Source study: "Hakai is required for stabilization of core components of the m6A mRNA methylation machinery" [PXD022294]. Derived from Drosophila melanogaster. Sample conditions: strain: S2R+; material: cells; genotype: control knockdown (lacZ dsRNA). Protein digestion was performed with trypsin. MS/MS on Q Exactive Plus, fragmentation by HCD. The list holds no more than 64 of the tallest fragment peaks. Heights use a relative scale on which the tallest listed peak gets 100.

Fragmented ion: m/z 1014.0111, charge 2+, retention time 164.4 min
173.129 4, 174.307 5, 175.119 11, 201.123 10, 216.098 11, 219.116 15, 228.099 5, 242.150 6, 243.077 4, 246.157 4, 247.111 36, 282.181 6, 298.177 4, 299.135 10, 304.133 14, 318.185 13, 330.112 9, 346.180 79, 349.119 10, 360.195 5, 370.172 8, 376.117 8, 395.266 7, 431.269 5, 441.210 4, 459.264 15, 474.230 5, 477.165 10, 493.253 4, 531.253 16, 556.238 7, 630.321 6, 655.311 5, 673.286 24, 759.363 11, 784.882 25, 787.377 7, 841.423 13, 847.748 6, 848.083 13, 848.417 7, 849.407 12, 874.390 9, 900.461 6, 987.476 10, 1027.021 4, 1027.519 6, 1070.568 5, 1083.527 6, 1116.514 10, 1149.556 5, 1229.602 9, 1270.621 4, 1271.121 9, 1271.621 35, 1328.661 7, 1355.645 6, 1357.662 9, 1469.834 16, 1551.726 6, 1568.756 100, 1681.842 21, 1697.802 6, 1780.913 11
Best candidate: M[Oxidation]VVLPNGALEIDEVGPSDR, almost certain, 99%
PTMs: oxidation on M1
Formula: C86H143N23O31S
Theoretical neutral mass: 2026.0041 Da
Precursor error: +1.7 ppm
Share of listed intensity explained: 58%
Bonds covered: 13 of 18
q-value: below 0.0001
Residues whose order the peaks leave open: M1-V2, P5-N6, G7-A8, P16-D18
Peak identities: 175.119 -> y1, 219.116 -> a2, 242.150 -> int GAL, 247.111 -> b2, 282.181 -> b3-CH4SO, 318.185 -> a3, 346.180 -> b3, 395.266 -> b4-CH4SO, 431.269 -> a4, 459.264 -> b4, 474.230 -> y4, 531.253 -> y5, 630.321 -> y6, 759.363 -> y7, 784.882 -> y15(2+), 841.423 -> y16(2+), 874.390 -> y8, 987.476 -> y9, 1116.514 -> y10, 1229.602 -> y11, 1357.662 -> y13, 1551.726 -> y15-NH3, 1568.756 -> y15, 1681.842 -> y16, 1780.913 -> y17